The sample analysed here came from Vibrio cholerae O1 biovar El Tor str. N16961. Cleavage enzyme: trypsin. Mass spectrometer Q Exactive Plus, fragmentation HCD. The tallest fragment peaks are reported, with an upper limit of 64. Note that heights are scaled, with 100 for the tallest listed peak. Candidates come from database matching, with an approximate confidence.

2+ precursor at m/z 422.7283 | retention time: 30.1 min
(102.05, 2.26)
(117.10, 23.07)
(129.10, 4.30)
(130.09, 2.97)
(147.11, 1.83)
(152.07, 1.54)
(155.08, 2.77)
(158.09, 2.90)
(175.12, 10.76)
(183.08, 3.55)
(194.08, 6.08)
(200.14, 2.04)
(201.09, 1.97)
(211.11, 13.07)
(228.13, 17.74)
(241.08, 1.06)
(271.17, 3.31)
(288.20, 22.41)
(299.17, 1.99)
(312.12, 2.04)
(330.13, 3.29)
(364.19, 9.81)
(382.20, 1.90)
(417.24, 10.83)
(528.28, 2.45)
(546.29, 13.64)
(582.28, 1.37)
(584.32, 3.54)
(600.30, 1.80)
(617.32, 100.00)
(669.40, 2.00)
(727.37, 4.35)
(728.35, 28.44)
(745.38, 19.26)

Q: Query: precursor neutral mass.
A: The neutral mass is 843.442 Da, from (m/z − 1.00728) × 2.

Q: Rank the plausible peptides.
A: VQAEELR
Probability correct: 99%

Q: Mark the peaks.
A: y5+ (617.32); y6-NH3+ (728.35); y2+ (288.20); y6+ (745.38); b2+ (228.13); y4+ (546.29); b2-NH3+ (211.11); y3+ (417.24); y1+ (175.12); y6-H2O++ (364.19); y6-H2O+ (727.37); int(AE-H2O) (183.08); a3+ (271.17); int(AEE) (330.13); y1-NH3+ (158.09); y4-H2O+ (528.28); E immonium (102.05); a2+ (200.14); int(AEE-H2O) (312.12); b3+ (299.17); int(AE) (201.09); y5-NH3+ (600.30)

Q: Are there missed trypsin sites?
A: Missed sites: 0.

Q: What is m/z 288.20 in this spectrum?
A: Peak m/z 288.20 -> y2+: the last 2 residues (LR), charge 1+.

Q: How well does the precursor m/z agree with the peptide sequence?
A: The error is -3.5 ppm, given a calculated m/z of 422.7298.